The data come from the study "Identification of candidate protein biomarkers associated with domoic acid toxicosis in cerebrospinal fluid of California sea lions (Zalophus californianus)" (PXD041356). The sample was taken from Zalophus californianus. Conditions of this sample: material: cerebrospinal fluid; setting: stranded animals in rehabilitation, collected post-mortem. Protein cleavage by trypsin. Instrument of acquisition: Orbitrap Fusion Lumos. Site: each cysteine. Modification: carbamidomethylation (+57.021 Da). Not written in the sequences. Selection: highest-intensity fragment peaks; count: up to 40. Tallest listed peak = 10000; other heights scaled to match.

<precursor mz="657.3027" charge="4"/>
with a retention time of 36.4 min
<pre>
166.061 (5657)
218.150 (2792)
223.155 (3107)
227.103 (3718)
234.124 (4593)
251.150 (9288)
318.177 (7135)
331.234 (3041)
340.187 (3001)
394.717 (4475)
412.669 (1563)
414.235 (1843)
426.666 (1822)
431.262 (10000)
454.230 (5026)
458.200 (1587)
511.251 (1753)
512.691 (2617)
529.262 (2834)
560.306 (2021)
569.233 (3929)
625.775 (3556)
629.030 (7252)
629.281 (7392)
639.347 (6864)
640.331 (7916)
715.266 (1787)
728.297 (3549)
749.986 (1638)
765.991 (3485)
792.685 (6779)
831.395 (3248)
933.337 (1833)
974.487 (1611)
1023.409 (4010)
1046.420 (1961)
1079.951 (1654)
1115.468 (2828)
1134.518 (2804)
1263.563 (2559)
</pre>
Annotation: 218.150 -> y2, 223.155 -> a2, 251.150 -> b2, 331.234 -> y3, 394.717 -> y7^2+, 458.200 -> internal-ADDR, 569.233 -> b9^2+, 625.775 -> b10^2+, 629.030 -> y21^4+, 629.281 -> y21^4+ 13C, 749.986 -> y19^3+, 765.991 -> b19^3+, 792.685 -> y20^3+, 831.395 -> y15^2+, 974.487 -> y9, 1115.468 -> y19-H2O^2+, 1134.518 -> y10, 1263.563 -> y11
Ranked matches: {"IHKECCHGDLLECADDRADLAK": "99%"}
Modified residues: only the fixed ones | Precursor mass error: +3.2 ppm | Intensity explained: 46% | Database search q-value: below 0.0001 | Species: Zalophus californianus | Observed mass: 2625.182 Da | Order not shown by the fragments: E4-H7, G8-D9, A14-D15, D16-D19, A21-K22